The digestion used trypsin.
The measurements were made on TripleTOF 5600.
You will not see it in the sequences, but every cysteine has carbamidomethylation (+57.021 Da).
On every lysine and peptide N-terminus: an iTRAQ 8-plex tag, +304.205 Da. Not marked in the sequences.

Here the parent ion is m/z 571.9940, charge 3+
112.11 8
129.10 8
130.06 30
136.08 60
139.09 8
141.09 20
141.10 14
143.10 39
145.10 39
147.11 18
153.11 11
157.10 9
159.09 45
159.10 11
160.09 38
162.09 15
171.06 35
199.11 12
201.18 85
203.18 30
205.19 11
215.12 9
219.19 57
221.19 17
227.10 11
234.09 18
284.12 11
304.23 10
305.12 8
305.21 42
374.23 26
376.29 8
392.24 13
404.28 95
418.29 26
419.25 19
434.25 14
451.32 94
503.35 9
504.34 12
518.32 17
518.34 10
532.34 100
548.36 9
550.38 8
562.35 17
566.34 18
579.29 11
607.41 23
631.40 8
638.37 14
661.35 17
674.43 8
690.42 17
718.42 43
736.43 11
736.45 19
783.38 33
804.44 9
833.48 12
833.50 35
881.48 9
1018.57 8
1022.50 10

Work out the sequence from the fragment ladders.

Neutral mass 1712.960 Da (precursor m/z 571.9940, 3+).

y series read C-terminus first; origin at water plus a proton (19.018):
y1 451.32: +432.30 = K(+304.21)
y2 550.38: +99.06 = V
y3 607.41: +57.03 = G
y4 736.45: +129.04 = E
y5 833.50: +97.05 = P
The whole peptide (MH+) lies 880.47 above the last y ion, matching a gap, not read here

From a start of one proton (1.007), the b ions read from the N-terminal end:
b1 404.28: +403.27 = V with the terminal +304.21
b2 532.34: +128.06 = Q
b3 718.42: +186.08 = W
b4 881.48: +163.06 = Y

The matched peptide reads VQWYPEGVK and has a calculated mass of 1712.971 Da.

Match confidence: 0.99
Fragment assignments: 451.32 (y1+), 550.38 (y2+), 607.41 (y3+), 736.45 (y4+), 833.50 (y5+), 404.28 (b1+), 532.34 (b2+), 718.42 (b3+), 881.48 (b4+), 376.29 (a1+), 504.34 (a2+), 690.42 (a3+), 136.08 (Y immonium), 159.09 (W immonium), 305.21 (cleaved tag)